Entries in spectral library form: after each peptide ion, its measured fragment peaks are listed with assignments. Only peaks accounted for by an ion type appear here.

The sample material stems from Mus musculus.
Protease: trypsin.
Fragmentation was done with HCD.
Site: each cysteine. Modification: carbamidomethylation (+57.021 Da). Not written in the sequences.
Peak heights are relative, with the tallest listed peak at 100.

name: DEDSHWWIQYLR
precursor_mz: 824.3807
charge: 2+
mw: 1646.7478
ms2:
  110.072: 72  # H immonium
  136.076: 14  # Y immonium
  158.093: 7  # y1-NH3
  159.092: 9  # W immonium
  175.119: 38  # y1
  197.103: 7  # int(SH-CO)
  217.082: 12  # a2
  225.098: 28  # int(SH)
  245.077: 13  # b2
  288.203: 10  # y2
  296.151: 8  # int(HW-CO)
  324.147: 10  # int(HW)
  360.103: 11  # b3
  451.266: 17  # y3
  556.200: 43  # a5
  562.298: 7  # y4-NH3
  566.184: 23  # b5-H2O
  579.325: 33  # y4
  584.195: 41  # b5
  601.318: 16  # y8++
  644.833: 7  # y9++
  645.336: 9  # y9++ isotope
  692.409: 42  # y5
  742.280: 16  # a6
  770.275: 22  # b6
  815.875: 10  # precursor-NH3++
  878.488: 100  # y6
  956.352: 9  # b7
  1064.568: 94  # y7
  1201.634: 9  # y8
Estimated confidence: firm, 99%

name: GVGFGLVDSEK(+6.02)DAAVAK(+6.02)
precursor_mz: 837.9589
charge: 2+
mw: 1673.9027
ms2:
  120.081: 76  # F immonium
  129.102: 100  # a2
  135.122: 90  # y1-H2O
  136.107: 36  # y1-NH3
  153.133: 65  # y1
  157.097: 43  # b2
  177.102: 33  # int(GF-CO)
  205.097: 16  # int(GF)
  206.159: 19  # y2-H2O
  214.118: 59  # b3
  224.170: 100  # y2
  242.150: 21  # int(AAV)
  262.118: 32  # int(GFG)
  323.238: 36  # y3
  333.191: 46  # a4
  361.187: 13  # b4
  375.202: 20  # int(GFGL)
  394.276: 18  # y4
  465.313: 34  # y5
  503.298: 48  # a6
  513.282: 36  # b6-H2O
  523.282: 14  # y10++
  531.292: 20  # b6
  572.815: 29  # y11++
  580.342: 22  # y6
  612.350: 14  # b7-H2O
  629.359: 23  # y12++
  657.869: 49  # y13++
  714.455: 24  # y7
  731.402: 18  # y14++
  759.914: 47  # y15++
  930.526: 41  # y9
  1045.556: 95  # y10
  1144.625: 81  # y11
  1257.705: 15  # y12
  1314.734: 43  # y13
  1352.678: 16  # b14
Estimated confidence: firm, 99%

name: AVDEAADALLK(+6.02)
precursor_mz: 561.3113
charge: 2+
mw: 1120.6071
ms2:
  102.055: 10  # E immonium
  135.122: 59  # y1-H2O
  136.106: 9  # y1-NH3
  143.118: 100  # a2
  153.133: 17  # y1
  171.113: 33  # b2
  258.108: 7  # int(AAD)
  266.216: 10  # y2
  286.139: 11  # b3
  300.155: 7  # int(DAL)
  316.113: 11  # int(DEA)
  379.301: 8  # y3
  450.337: 12  # y4
  565.365: 5  # y5
  636.403: 10  # y6
  707.440: 19  # y7
  836.478: 7  # y8
  951.506: 29  # y9
Estimated confidence: firm, 99%

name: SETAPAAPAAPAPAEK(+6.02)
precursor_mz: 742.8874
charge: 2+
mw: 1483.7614
ms2:
  135.122: 7  # y1-H2O
  141.102: 13  # int(AP-CO)
  169.097: 40  # int(AP)
  173.092: 6  # int(TA)
  189.087: 16  # a2
  217.082: 38  # b2
  240.134: 54  # int(APA)
  298.140: 6  # int(PAE)
  300.119: 65  # b3-H2O
  311.171: 10  # int(APAA)
  318.129: 27  # b3
  337.186: 8  # int(PAAP)
  371.156: 34  # b4-H2O
  389.167: 6  # b4
  408.224: 16  # int(PAAPA)
  429.245: 14  # y9++
  450.265: 47  # y4
  456.245: 7  # y10-NH3++
  464.762: 5  # y10++
  466.228: 5  # int(PAPAE)
  479.262: 12  # int(PAAPAA)
  539.246: 7  # b6-H2O
  548.808: 11  # y12++
  610.281: 7  # b7-H2O
  618.355: 59  # y6
  689.392: 15  # y7
  857.482: 100  # y9
  928.520: 18  # y10
  999.557: 9  # y11
  1096.609: 52  # y12
Estimated confidence: firm, 99%

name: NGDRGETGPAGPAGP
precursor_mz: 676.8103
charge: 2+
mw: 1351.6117
ms2:
  116.071: 59  # y1
  141.102: 12  # int(PA-CO)
  155.081: 17  # y2-H2O
  169.097: 15  # int(PA)
  173.092: 100  # y2
  226.118: 37  # y3-H2O
  244.129: 7  # y3
  283.140: 20  # int(GPAG)
  341.182: 41  # y4
  398.203: 27  # y5
  442.696: 6  # b9++
  451.229: 5  # int(PAGPAG)
  469.209: 6  # b10-H2O++
  478.216: 10  # b10++
  497.720: 11  # b11-H2O++
  498.214: 10  # b11-NH3++
  506.725: 15  # b11++
  546.743: 5  # b12-NH3++
  555.252: 14  # b12++
  566.292: 7  # y7
  581.767: 10  # b13-H2O++
  590.769: 3  # b13++
  601.269: 5  # a6
  619.281: 2  # b14++
  623.315: 7  # y8
  629.263: 14  # b6
  702.315: 3  # a7
  712.300: 6  # b7-H2O
  730.314: 8  # b7
  769.325: 2  # b8-H2O
  787.331: 19  # b8
  927.427: 24  # a10
  955.422: 39  # b10
  984.450: 11  # a11
  994.431: 5  # b11-H2O
  995.425: 6  # b11-NH3
  1012.443: 82  # b11
  1152.533: 17  # a13
  1180.533: 27  # b13
  1237.561: 16  # b14
Estimated confidence: firm, 99%

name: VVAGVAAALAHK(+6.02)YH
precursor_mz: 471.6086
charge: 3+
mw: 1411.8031
ms2:
  110.072: 19  # H immonium
  115.087: 5  # int(AA-CO)
  129.102: 8  # int(GV-CO)
  143.082: 6  # int(AA)
  143.118: 3  # int(VA-CO)
  156.077: 35  # y1
  157.097: 5  # int(GV)
  171.112: 7  # int(VA)
  171.149: 100  # a2
  199.144: 32  # b2
  209.104: 4  # int(AH)
  214.119: 6  # int(AAA)
  228.134: 28  # int(VAG)
  272.182: 11  # int(HK(+6.02))
  299.171: 15  # int(AGVA)
  299.208: 4  # a4
  319.140: 9  # y2
  327.203: 5  # b4
  387.720: 2  # y6++
  393.225: 4  # int(ALAH)
  423.240: 4  # y7++
  435.246: 2  # y3-H2O
  453.255: 12  # y3
  456.302: 5  # int(LAHK(+6.02))
  458.757: 8  # y8++
  494.276: 10  # y9++
  506.282: 6  # int(AHK(+6.02)Y)
  535.299: 2  # y10-NH3++
  543.813: 2  # y10++
  572.323: 7  # y11++
  590.314: 13  # y4
  607.840: 10  # y12++
  661.349: 14  # y5
  774.435: 9  # y6
  845.471: 15  # y7
  916.508: 12  # y8
  987.548: 12  # y9
Estimated confidence: firm, 99%